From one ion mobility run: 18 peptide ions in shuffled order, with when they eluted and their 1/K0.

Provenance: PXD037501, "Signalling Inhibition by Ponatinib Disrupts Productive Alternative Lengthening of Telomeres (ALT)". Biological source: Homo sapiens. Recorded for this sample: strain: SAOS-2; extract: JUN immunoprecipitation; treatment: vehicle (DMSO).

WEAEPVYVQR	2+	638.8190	37.2	0.866
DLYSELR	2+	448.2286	40.5	0.788
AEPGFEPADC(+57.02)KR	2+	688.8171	15.4	0.890
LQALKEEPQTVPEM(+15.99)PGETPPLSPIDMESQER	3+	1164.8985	63.4	1.047
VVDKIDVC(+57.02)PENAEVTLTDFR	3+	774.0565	67.6	0.882
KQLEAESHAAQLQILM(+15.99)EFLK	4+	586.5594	74.6	0.825
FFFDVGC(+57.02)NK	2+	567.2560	57.3	0.841
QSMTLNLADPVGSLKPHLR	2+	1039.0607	61.8	1.197
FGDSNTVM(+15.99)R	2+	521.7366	13.2	0.809
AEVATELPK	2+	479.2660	23.5	0.762
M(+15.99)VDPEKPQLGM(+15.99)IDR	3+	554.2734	28.5	0.781
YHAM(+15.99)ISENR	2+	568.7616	10.7	0.822
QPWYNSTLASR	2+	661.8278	36.7	0.941
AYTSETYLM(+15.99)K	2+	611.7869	23.7	0.893
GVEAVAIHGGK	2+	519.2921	14.4	0.833
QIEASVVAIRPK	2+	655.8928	30.4	0.954
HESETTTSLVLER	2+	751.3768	25.7	0.969
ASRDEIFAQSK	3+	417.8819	15.1	0.686